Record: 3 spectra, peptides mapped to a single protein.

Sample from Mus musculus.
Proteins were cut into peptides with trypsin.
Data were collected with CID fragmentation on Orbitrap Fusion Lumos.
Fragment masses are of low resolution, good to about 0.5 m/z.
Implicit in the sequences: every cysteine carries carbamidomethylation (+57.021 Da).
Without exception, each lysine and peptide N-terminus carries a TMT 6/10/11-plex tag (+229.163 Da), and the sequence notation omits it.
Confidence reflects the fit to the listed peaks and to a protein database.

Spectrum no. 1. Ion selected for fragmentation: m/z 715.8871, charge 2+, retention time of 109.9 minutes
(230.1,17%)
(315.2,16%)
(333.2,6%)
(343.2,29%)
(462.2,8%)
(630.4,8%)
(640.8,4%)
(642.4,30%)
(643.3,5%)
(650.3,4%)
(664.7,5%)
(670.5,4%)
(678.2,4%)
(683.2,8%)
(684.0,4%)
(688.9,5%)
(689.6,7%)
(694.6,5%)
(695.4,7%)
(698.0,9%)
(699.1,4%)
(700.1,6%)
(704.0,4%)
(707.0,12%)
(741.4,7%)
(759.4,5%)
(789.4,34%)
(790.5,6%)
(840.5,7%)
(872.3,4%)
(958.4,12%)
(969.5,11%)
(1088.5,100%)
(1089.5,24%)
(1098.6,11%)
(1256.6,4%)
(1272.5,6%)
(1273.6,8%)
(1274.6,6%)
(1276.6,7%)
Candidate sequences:
1. LPSDVVEESAR | secure, 99%
Peak assignments:
- a1+ or y3-H2O+, 315.2
- y3+, 333.2
- b1+, 343.2
- y4+, 462.2
- b4+, 642.4
- b4+ 13C, 643.3
- precursor-H2O++, 707.0
- b5+, 741.4
- y7+, 789.4
- y7+ 13C, 790.5
- b6+, 840.5
- b7+, 969.5
- y10+, 1088.5
- y10+ 13C, 1089.5
- b8+, 1098.6
- b10+, 1256.6

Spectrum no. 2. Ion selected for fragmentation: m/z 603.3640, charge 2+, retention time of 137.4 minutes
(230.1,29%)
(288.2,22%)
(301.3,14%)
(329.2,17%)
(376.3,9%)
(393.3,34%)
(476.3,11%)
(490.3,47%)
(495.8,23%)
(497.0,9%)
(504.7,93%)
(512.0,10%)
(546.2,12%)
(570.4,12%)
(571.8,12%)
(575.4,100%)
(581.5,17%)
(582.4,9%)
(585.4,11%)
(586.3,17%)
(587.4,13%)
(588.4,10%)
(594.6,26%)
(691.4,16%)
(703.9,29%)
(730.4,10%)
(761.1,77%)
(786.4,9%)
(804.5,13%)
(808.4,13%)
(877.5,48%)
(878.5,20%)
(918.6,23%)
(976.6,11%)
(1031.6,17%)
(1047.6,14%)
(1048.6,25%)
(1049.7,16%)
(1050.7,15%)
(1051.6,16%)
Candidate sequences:
1. VFTNLNIR | secure, 99%
Peak assignments:
- y2+, 288.2
- a1+, 301.3
- b1+, 329.2
- b2+, 476.3
- precursor-H2O++, 594.6
- b4+, 691.4
- y6+, 730.4
- b5-H2O+, 786.4
- b5+, 804.5
- y7+, 877.5
- y7+ 13C, 878.5
- b6+, 918.6
- b7+, 1031.6

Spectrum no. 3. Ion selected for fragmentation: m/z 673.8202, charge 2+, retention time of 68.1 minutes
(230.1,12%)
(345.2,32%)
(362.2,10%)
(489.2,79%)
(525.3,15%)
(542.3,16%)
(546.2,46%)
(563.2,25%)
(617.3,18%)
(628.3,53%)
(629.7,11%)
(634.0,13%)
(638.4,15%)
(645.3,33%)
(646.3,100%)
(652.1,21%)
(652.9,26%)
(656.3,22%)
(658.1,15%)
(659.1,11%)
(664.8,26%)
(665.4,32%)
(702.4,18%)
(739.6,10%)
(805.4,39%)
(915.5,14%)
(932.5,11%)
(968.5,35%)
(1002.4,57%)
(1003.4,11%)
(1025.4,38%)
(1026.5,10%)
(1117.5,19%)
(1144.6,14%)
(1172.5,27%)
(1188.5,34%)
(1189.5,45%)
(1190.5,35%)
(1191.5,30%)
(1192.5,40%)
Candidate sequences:
1. DSNVCYGFR | secure, 99%
Peak assignments:
- b1+, 345.2
- y3-NH3+, 362.2
- y4-NH3+, 525.3
- y4+, 542.3
- b3+, 546.2
- a4+, 617.3
- b4-NH3+, 628.3
- b4+, 645.3
- precursor-H2O++, 664.8
- y5+, 702.4
- b5+, 805.4
- y7+, 915.5
- b6+, 968.5
- y8+, 1002.4
- y8+ 13C, 1003.4
- b7+, 1025.4
- b7+ 13C, 1026.5
- b8+, 1172.5

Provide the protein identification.
Alpha-2-macroglobulin-P (A2m, Q6GQT1).

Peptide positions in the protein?
DSNVCYGFR (433-441), VFTNLNIR (685-692), LPSDVVEESAR (935-945).

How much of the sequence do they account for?
2% of the sequence (28 out of 1474 residues).